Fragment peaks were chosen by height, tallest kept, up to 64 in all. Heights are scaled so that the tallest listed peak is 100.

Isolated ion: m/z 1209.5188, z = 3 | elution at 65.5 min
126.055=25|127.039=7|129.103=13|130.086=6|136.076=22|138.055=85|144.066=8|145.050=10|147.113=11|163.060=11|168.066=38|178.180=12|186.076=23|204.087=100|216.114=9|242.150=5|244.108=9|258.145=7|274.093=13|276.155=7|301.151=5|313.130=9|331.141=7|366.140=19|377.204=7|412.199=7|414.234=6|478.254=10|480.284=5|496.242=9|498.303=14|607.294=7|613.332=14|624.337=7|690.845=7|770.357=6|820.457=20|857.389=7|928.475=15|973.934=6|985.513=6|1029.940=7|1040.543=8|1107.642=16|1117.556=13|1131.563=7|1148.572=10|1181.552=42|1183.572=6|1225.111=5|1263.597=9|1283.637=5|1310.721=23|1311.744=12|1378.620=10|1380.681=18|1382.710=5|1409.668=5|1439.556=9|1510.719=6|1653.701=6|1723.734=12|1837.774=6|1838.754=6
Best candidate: RLLDDISNGYDDTEDGGHTLGDC(cam)SYSYETTEK (90%)
Theoretical neutral mass: 3625.5275 Da | Precursor mass error: +2.0 ppm | Explained intensity: 17% | Neutral mass: 3625.535 Da
Ion assignments:
y1-H2O	129.103
y1-NH3	130.086
immonium Y	136.076
y1	147.113
y2-H2O	258.145
y2	276.155
y3	377.204
y4	478.254
b4	498.303
y5	607.294
b5	613.332
y6	770.357
y7	857.389
y12	1439.556
y14	1653.701

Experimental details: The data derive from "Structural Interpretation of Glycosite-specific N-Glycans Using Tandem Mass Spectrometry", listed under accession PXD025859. Recorded for this sample: organism: Mus musculus; material: brain; treatment: hexosaminidase. The proteins had been digested by trypsin. The mass spectrometer used was Orbitrap Fusion Lumos, with HCD as the fragmentation method.